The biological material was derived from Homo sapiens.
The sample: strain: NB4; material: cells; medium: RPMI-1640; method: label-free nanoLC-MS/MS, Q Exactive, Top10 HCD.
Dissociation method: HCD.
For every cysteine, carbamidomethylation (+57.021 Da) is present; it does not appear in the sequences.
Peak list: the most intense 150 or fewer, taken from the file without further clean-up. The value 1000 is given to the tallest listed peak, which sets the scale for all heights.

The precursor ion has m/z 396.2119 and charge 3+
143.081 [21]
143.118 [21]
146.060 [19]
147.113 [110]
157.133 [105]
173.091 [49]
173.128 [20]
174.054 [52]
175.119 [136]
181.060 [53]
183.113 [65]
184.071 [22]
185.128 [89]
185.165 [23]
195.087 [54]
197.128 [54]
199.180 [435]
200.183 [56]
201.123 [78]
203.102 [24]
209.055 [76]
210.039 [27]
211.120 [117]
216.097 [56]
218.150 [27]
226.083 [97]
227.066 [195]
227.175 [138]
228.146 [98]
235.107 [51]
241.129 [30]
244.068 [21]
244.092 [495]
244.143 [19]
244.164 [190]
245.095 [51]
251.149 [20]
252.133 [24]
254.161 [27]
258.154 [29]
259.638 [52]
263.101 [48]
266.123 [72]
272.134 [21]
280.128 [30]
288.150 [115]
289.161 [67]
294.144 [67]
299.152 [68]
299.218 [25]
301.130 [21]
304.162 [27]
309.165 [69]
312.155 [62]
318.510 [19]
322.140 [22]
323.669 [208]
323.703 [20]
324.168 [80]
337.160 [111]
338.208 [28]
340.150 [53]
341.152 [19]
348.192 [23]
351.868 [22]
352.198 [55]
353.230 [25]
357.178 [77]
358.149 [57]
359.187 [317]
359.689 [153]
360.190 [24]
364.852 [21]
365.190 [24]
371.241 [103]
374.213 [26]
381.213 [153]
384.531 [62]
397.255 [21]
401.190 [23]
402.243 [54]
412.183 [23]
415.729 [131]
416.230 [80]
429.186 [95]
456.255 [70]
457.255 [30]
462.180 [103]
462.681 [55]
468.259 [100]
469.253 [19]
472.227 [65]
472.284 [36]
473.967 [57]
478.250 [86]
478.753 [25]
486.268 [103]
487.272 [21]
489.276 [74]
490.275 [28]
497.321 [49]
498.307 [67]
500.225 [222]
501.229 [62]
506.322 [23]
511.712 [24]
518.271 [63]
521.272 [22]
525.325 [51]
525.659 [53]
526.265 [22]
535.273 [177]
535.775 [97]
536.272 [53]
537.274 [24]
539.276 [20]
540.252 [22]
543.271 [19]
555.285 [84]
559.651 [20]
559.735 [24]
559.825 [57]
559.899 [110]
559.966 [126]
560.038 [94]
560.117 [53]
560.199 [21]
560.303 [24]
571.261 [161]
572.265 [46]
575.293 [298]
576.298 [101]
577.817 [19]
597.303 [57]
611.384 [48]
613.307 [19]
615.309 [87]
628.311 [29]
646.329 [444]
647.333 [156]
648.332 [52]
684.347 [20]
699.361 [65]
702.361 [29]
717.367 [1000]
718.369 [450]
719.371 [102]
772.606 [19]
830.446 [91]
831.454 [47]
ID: DQLIAAGHYAK [99%]
Elemental formula: C53H83N15O16
Calculated monoisotopic mass: 1185.6142 Da
Mass error: -0.3 ppm
Bond coverage: 9 of 10
From protein: Spectrin alpha chain, non-erythrocytic 1 (SPTAN1, Q13813)
Residues: 1509-1519
Observed mass: 1185.614 Da
Fragment annotation:
717.367 y7
244.092 b2
718.369 y7 13C
646.329 y6
199.180 int(LI-28)
359.187 y7^2
575.293 y5
323.669 y6^2
227.066 b2-17
647.333 y6 13C
381.213 y3
359.689 y7^2 13C
227.175 int(LI)
415.729 y8^2
288.150 y5^2
337.160 int(AAGH)
147.113 y1
157.133 int(IA-28)
719.371 y7 13C2
576.298 y5 13C
226.083 b2-18
429.186 int(AGHY)
830.446 y8
185.128 int(IA)
324.168 y6^2 13C
416.230 y8^2 13C
201.123 y2-17
357.178 b3
266.123 int(AGH)
518.271 y4
358.149 int(GHY)
200.183 int(LI-28) 13C
216.097 a2
195.087 int(GH)
340.150 b3-17
648.332 y6 13C2
259.638 y4^2
235.107 int(YA)
245.095 b2 13C
831.454 y8 13C
218.150 y2
360.190 y7^2 13C2
143.081 int(AA)
301.130 int(HY)
341.152 b3-17 13C